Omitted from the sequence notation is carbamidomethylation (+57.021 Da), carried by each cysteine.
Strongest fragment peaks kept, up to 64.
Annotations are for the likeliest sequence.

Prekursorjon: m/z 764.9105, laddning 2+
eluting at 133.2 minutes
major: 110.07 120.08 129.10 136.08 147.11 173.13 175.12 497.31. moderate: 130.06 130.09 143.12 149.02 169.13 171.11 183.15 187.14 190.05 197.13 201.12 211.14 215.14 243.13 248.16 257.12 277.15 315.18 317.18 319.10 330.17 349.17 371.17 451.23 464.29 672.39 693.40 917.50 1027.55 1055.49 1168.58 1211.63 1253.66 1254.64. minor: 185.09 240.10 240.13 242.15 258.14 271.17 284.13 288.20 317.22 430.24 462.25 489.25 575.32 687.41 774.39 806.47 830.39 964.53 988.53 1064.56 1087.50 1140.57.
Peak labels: y1 147.11, y2 248.16, y8 917.50, y9 1064.56, y10 1211.63, b2 171.11, b9 1055.49, b10 1168.58, y1-H2O 129.10, y1-NH3 130.09, a2 143.12, imm F 120.08
Match: IGFFFGDRDLITK (99%)
Chemical formula: C73H109N17O19 | Calculated monoisotopic mass: 1527.8086 Da | Precursor error: -1.4 ppm | Intensity explained: 30% | Bond coverage: 8 of 12 | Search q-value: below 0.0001 | Protein match: 26S proteasome non-ATPase regulatory subunit 6 (G4VGE8) | Position in protein: 149-161 | Protein's organism: Schistosoma mansoni

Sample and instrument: The sample material stems from Schistosoma mansoni. The protein sample was treated with trypsin for digestion.